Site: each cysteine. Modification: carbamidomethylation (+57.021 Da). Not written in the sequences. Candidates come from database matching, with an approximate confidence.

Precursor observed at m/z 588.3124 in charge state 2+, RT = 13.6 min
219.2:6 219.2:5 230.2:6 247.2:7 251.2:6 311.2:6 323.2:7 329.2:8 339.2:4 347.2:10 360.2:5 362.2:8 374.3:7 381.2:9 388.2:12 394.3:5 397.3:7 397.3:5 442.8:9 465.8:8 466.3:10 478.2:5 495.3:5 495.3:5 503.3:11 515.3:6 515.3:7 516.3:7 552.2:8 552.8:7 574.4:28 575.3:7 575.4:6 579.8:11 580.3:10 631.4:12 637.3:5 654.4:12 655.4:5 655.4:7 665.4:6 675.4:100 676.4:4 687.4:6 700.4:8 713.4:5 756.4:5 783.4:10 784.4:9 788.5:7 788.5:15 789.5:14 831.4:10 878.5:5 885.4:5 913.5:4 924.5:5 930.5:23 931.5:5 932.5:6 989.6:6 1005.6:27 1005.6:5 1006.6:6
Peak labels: y3 at 347.2; y5 at 574.4; y6 at 675.4; y7 at 788.5; y9 at 1005.6; y9 2+ at 503.3; y10 2+ at 552.8; b4 at 388.2; y8-H2O at 930.5; a4 at 360.2; y3-H2O or y6-H2O 2+ at 329.2; y5 isotope at 575.3; y6 isotope at 676.4
Putative IDs:
  AVGCITNLATR (prob. 0.99)
Mods: only the fixed ones | Molecular formula: C48H86N16O16S | Error: -2.2 ppm | Matched intensity: 42% | Bonds covered: 6 of 10 | Protein: Vacuolar protein 8 (VAC8, P39968) | Organism: Saccharomyces cerevisiae | Specificity: one end was not made by the enzyme

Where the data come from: Material from Saccharomyces cerevisiae was analysed. Experimental condition: strain: BY4741; material: isolated vacuoles; genotype: wild type; time: stationary phase. Protease used: trypsin. Fragments were measured at unit resolution, so match them within 0.5 m/z.